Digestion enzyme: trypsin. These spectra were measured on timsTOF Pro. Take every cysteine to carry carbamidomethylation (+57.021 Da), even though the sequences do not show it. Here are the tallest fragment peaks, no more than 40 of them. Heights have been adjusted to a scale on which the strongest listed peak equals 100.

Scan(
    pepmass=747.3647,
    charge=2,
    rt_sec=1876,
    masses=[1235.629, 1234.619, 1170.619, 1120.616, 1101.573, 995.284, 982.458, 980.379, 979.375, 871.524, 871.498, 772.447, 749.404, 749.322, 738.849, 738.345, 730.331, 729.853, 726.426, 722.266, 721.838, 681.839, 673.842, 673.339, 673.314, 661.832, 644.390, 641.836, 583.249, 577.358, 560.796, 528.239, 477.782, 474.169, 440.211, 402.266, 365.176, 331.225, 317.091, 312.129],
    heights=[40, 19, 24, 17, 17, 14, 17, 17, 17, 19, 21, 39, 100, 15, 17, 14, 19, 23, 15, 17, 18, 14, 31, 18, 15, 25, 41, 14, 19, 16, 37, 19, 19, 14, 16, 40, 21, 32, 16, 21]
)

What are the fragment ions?
y4 402.27; y6 644.39; y7 772.45; y11 1234.62; y12 2+ 681.84; b8 979.38; y11-CH4SO 1170.62; parent-NH3 2+ 738.85; b8 M+1 980.38

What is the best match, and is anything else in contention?
MQDTM[+15.9949]VQELALAK, 99%

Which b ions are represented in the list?
b8.

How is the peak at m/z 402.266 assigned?
The ion y4 accounts for m/z 402.266: the last 4 residues (ALAK), charge 1+.